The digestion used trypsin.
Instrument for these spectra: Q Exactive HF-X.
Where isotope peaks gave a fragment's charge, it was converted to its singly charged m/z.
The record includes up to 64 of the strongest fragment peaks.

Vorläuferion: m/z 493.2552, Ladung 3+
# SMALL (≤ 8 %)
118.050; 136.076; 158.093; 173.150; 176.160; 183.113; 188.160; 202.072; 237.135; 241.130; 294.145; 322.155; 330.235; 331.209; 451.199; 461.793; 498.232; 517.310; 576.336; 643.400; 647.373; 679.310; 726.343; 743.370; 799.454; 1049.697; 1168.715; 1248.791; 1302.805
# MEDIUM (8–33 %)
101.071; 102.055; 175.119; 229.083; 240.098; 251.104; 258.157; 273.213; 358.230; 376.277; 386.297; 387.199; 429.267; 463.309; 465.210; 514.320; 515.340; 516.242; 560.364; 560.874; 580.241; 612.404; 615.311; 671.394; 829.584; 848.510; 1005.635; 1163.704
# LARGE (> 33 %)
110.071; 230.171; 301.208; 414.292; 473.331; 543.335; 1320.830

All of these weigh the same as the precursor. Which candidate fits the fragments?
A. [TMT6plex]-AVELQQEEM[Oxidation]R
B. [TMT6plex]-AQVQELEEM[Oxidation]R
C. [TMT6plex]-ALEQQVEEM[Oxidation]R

Answer: C
Series b and y, matched ions: 5 for A, 6 for B and 10 for C.

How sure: firm
Marked peaks:
  230.17 cleaved tag
  543.34 b3
  414.29 b2
  301.21 b1
  516.24 y4-CH4SO
  102.06 imm E
  615.31 y5-CH4SO
  258.16 y2-CH4SO
  101.07 imm Q
  175.12 y1
  671.39 b4
  387.20 y3-CH4SO
  580.24 y4
  386.30 a2
  273.21 a1
  515.34 a3
  158.09 y1-NH3
  799.45 b5
  743.37 y6-CH4SO
  322.16 y2
  679.31 y5
  643.40 a4
  451.20 y3